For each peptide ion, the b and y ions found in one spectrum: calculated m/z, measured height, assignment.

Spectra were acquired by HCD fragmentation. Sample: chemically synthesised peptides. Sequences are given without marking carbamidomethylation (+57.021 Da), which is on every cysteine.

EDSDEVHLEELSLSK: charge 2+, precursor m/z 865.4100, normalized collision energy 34
<pre>
234.145 1.00 y(2)
1055.573 0.96 y(9)
918.514 0.63 y(8)
147.113 0.62 y(1)
805.430 0.49 y(7)
434.261 0.42 y(4)
812.306 0.40 b(7)
528.290 0.32 y(9) 2+
1183.475 0.32 b(10)
1054.432 0.31 b(9)
347.229 0.30 y(3)
925.390 0.26 b(8)
332.109 0.25 b(3)
576.178 0.25 b(5)
245.077 0.25 b(2)
447.136 0.22 b(4)
676.388 0.21 y(6)
1296.559 0.21 b(11)
1154.642 0.20 y(10)
547.345 0.19 y(5)
1383.591 0.15 b(12)
743.375 0.14 y(13) 2+
675.247 0.09 b(6)
1283.684 0.08 y(11)
</pre>

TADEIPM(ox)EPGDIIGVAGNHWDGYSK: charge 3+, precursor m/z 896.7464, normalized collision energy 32
<pre>
417.162 1.00 b(4)
288.119 0.54 b(3)
1079.997 0.50 y(20) 2+
173.092 0.32 b(2)
893.431 0.27 y(17) 2+
1290.586 0.25 y(12)
1063.459 0.21 y(9)
454.230 0.19 y(4)
530.246 0.16 b(5)
755.336 0.15 y(6)
234.145 0.13 y(2)
147.113 0.12 y(1)
1516.754 0.11 y(14)
1134.496 0.10 y(10)
569.257 0.09 y(5)
892.395 0.08 y(7)
1403.670 0.08 y(13)
1136.539 0.06 y(21) 2+
1785.855 0.06 y(17)
199.108 0.05 y(3) 2+
702.339 0.04 y(13) 2+
1006.438 0.03 y(8)
1031.470 0.03 y(19) 2+
567.752 0.03 y(10) 2+
844.905 0.02 y(16) 2+
1233.565 0.02 y(11)
903.376 0.02 b(8)
645.797 0.01 y(12) 2+
816.394 0.01 y(15) 2+
1914.898 0.01 y(18)
957.953 0.01 y(18) 2+
1057.451 0.01 b(10)
532.233 0.01 y(9) 2+
503.723 0.01 y(8) 2+
1631.781 0.01 y(15)
1258.574 0.01 y(23) 2+
1172.478 0.01 b(11)
</pre>

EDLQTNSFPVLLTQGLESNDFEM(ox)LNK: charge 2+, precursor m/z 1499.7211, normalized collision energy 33
<pre>
1641.742 1.00 y(14)
1113.488 0.95 y(9)
797.386 0.94 y(6)
1412.636 0.94 y(12)
358.161 0.77 b(3)
261.156 0.72 y(2)
245.077 0.71 b(2)
521.275 0.63 y(4)
486.219 0.62 b(4)
147.113 0.45 y(1)
788.342 0.43 b(7)
1242.531 0.41 y(10)
935.411 0.39 b(8)
</pre>

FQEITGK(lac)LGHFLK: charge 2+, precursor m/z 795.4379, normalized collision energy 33
<pre>
1072.615 1.00 y(9)
276.134 0.89 b(2)
405.177 0.66 b(3)
1314.742 0.60 y(11)
971.567 0.49 y(8)
1185.699 0.42 y(10)
601.346 0.29 y(5)
714.430 0.23 y(6)
147.113 0.18 y(1)
260.197 0.16 y(2)
407.265 0.15 y(3)
544.324 0.15 y(4)
914.546 0.09 y(7)
536.811 0.06 y(9) 2+
518.261 0.05 b(4)
1183.611 0.04 b(10)
</pre>